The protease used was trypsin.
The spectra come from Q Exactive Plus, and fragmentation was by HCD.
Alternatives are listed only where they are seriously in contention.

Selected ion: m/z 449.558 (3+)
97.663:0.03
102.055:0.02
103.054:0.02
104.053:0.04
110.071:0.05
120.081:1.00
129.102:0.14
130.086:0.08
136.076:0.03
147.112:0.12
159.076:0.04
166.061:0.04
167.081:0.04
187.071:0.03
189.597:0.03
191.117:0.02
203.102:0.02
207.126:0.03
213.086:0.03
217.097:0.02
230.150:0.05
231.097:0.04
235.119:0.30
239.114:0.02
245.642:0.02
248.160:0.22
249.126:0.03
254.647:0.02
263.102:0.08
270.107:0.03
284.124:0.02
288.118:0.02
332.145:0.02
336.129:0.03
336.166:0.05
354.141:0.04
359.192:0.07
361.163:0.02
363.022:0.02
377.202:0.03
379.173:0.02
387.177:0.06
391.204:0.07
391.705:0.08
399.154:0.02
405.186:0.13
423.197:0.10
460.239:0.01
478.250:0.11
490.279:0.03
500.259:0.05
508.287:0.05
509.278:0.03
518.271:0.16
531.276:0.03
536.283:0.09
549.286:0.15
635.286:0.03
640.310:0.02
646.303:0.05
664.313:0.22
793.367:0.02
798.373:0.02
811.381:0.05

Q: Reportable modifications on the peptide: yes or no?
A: No, none.

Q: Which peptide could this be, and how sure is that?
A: PHTSIFDATETK
Confidence: very high

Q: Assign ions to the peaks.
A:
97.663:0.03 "?"
102.055:0.02 "E immonium"
103.054:0.02 "?"
104.053:0.04 "?"
110.071:0.05 "H immonium"
120.081:1.00 "F immonium"
129.102:0.14 "y1-H2O"
130.086:0.08 "y1-NH3"
136.076:0.03 "?"
147.112:0.12 "y1"
159.076:0.04 "int DA-CO"
166.061:0.04 "?"
167.081:0.04 "?"
187.071:0.03 "int DA"
189.597:0.03 "?"
191.117:0.02 "?"
203.102:0.02 "int TE-CO"
207.126:0.03 "a2"
213.086:0.03 "int TE-H2O"
217.097:0.02 "?"
230.150:0.05 "y2-H2O"
231.097:0.04 "int TE"
235.119:0.30 "b2"
239.114:0.02 "int HT"
245.642:0.02 "?"
248.160:0.22 "y2"
249.126:0.03 "?"
254.647:0.02 "?"
263.102:0.08 "int FD"
270.107:0.03 "int DAT-H2O"
284.124:0.02 "?"
288.118:0.02 "int DAT"
332.145:0.02 "int TET"
336.129:0.03 "?"
336.166:0.05 "b3"
354.141:0.04 "?"
359.192:0.07 "y3-H2O"
361.163:0.02 "?"
363.022:0.02 "?"
377.202:0.03 "y3"
379.173:0.02 "?"
387.177:0.06 "?"
391.204:0.07 "?"
391.705:0.08 "?"
399.154:0.02 "?"
405.186:0.13 "b4-H2O"
423.197:0.10 "b4"
460.239:0.01 "y4-H2O"
478.250:0.11 "y4"
490.279:0.03 "?"
500.259:0.05 "?"
508.287:0.05 "a5"
509.278:0.03 "?"
518.271:0.16 "b5-H2O"
531.276:0.03 "y5-H2O"
536.283:0.09 "b5"
549.286:0.15 "y5"
635.286:0.03 "?"
640.310:0.02 "?"
646.303:0.05 "y6-H2O"
664.313:0.22 "y6"
793.367:0.02 "y7-H2O"
798.373:0.02 "b7"
811.381:0.05 "y7"

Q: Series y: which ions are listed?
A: y1, y2, y3, y4, y5, y6 and y7.

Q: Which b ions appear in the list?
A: b2, b3, b4, b5 and b7.

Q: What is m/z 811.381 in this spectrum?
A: That peak, m/z 811.381, is y7: the last 7 residues (FDATETK), charge 1+.

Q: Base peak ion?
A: m/z 120.081 is assigned as F immonium, that is, the immonium ion of phenylalanine.